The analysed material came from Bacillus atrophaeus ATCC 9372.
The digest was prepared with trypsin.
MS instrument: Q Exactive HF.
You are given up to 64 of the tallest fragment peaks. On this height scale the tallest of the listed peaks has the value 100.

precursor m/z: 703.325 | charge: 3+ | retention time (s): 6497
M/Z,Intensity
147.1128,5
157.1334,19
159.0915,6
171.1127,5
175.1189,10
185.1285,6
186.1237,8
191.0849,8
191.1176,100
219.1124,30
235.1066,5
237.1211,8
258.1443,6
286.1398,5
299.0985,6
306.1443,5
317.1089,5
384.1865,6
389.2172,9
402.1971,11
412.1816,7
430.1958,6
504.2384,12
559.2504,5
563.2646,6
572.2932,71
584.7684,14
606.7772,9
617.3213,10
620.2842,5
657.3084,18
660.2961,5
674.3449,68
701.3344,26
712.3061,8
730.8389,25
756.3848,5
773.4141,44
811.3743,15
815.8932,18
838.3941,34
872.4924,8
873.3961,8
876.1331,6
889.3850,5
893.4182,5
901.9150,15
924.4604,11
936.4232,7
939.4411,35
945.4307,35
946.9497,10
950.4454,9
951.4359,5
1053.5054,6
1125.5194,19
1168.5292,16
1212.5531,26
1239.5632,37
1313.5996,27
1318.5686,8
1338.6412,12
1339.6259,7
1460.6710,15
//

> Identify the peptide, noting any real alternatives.
AFSGDGLFTSWTHEPNWR (almost certain, 99%)

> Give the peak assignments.
ion	m/z
a2	191.1176
y4	572.2932
y7	939.4411
y16++	945.4307
y6	838.3941
b2	219.1124
y10	1313.5996
y9	1212.5531
y5	701.3344
y11++	730.8389
y8	1125.5194
y13++	815.8932
y10++	657.3084
y11	1460.6710
y15++	901.9150
y1	175.1189
y9++	606.7772
y14++	873.3961
y16-H2O++	936.4232
imm W	159.0915
y8++	563.2646
internal-SGDG	317.1089
internal-GL	171.1127
internal-FS	235.1066
internal-DGL	286.1398
b3	306.1443